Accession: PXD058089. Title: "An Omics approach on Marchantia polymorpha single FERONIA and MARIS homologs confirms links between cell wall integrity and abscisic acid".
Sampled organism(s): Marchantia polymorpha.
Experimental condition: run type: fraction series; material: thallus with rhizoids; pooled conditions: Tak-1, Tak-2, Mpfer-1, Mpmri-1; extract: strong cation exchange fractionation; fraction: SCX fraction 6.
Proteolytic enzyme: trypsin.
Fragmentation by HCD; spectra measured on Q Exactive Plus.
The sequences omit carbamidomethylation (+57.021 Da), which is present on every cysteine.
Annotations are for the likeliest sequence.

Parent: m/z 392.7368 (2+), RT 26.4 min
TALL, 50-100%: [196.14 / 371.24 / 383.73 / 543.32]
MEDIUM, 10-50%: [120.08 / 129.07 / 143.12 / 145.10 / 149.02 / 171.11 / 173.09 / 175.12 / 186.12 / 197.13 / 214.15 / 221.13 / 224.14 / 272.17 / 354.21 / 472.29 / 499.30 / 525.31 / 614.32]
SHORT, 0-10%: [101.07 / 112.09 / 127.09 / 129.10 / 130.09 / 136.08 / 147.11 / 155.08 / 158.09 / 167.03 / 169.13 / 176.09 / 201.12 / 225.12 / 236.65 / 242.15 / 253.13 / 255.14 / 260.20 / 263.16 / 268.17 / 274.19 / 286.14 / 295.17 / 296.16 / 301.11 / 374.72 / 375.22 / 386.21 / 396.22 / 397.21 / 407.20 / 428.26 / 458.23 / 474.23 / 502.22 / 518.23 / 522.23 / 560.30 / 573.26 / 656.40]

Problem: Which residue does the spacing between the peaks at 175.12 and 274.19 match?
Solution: The gap equals 99.07 and corresponds to valine (V), which has a residue mass of 99.07.

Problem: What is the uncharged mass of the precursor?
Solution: 783.459 Da, from (m/z − 1.00728) × 2.

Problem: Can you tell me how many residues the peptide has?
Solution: A total of 7 residues.

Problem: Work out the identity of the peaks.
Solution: 175.12: y1, 274.19: y2, 371.24: y3, 472.29: y4, 236.65: y4²⁺, 543.32: y5, 656.40: y6, 242.15: b2, 158.09: y1-NH3, 354.21: y3-NH3, 525.31: y5-H2O, 263.16: y5-H2O²⁺, 224.14: b2-H2O, 225.12: b2-NH3, 295.17: b3-H2O, 296.16: b3-NH3, 396.22: b4-H2O, 397.21: b4-NH3, 101.07: a1, 214.15: a2, 383.73: p-H2O²⁺, 145.10: internal-AT-CO, 155.08: internal-AT-H2O, 169.13: internal-PV-CO, 173.09: internal-AT, 197.13: internal-PV, 112.09: R-NH3 immonium

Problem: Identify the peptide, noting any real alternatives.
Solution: QIATPVR
Confidence in the match: firm, 99%
Next best: none in contention

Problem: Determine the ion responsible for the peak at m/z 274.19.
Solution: The peak at m/z 274.19 belongs to y2, i.e. the last 2 residues (VR), charge 1+.

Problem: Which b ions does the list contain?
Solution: b2.